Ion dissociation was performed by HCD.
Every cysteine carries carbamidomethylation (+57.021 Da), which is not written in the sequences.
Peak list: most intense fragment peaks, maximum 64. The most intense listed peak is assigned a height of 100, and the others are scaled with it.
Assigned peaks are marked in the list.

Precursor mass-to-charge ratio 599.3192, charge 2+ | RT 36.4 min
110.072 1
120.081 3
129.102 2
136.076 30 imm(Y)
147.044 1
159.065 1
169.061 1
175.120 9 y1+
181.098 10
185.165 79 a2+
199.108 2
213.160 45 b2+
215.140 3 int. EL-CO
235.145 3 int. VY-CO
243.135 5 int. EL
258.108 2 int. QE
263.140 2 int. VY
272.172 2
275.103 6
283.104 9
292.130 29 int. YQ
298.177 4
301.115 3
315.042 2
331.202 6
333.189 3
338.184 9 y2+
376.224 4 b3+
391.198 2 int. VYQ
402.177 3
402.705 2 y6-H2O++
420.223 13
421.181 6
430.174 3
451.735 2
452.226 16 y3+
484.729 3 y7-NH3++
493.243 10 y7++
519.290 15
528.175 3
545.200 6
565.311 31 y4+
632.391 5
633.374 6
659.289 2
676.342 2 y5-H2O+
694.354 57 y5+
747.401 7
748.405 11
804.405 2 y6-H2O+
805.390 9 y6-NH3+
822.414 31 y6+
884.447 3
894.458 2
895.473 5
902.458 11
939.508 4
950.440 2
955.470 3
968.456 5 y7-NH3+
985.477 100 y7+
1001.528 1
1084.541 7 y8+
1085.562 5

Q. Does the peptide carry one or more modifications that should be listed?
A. No reportable modification.

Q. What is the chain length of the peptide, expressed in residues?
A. 9 residues.

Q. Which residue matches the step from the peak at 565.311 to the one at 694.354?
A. Observed 129.043, residue mass 129.043, matched to glutamate (E).

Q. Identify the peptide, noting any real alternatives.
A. IVYQELNYR
Reliability: 99%